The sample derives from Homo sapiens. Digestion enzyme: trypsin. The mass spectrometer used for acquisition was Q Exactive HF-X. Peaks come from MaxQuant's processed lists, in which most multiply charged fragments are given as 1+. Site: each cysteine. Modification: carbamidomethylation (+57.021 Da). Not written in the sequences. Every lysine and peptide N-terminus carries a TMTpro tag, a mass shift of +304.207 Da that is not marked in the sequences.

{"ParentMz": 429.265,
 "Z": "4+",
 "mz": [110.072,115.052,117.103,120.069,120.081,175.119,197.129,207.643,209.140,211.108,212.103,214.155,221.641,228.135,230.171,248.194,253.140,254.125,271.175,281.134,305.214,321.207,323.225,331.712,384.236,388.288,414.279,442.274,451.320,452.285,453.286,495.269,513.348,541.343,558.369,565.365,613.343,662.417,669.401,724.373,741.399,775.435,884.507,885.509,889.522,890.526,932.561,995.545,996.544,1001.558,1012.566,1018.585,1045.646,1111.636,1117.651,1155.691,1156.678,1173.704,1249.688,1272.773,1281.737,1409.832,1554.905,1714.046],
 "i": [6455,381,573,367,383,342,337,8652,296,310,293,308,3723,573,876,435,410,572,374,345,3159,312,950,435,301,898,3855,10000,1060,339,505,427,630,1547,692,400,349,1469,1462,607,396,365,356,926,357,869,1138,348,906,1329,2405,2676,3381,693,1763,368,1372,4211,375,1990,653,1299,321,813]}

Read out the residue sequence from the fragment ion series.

Neutral precursor mass: 1713.031 Da, from m/z 429.265 at charge 4+.

y series, read from the C-terminus, beginning at water plus a proton (19.018):
y1 451.320: +432.302 = K(+304.21)
y2 565.365: +114.045 = N
y3 662.417: +97.052 = P
y5 932.561: +270.144 = maybe N + R; order not shown
y6 1045.646: +113.085 = L/I
y7 1173.704: +128.058 = Q
y8 1272.773: +99.069 = V
The gap from the last y ion to the whole peptide (MH+) is 441.27, which corresponds to H with the terminal +304.21

Reading the b ions from the N-terminus, with a proton (1.007) as the start:
b1 442.274: +441.267 = H with the terminal +304.21
b2 541.343: +99.069 = V
b3 669.401: +128.058 = Q

So far the sequence reads HVQL(270.144 Da)PNK, with masses in place of the unread parts. L is written for L/I.

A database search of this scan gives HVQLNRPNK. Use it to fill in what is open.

The gap of 270.144 is NR, calculated 270.144.
The whole peptide comes to 1713.030 Da, against 1713.031 measured.

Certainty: secure
Explained peaks: y1 +K = 451.32; y2 +N = 565.37; y3 +P = 662.42; y3²⁺ = 331.71; y5 +NR = 932.56; y6 +L = 1045.65; y7 +Q = 1173.70; y8 +V = 1272.77; b1 +H = 442.27; b1²⁺ = 221.64; b2 +V = 541.34; b2²⁺ = 271.18; b3 +Q = 669.40; y7-NH3 = 1156.68; a1 = 414.28; a2 = 513.35; p = 1714.05; internal-PN = 212.10; internal-VQ = 228.14; internal-LNR = 384.24; imm. H = 110.07; whole tag = 305.21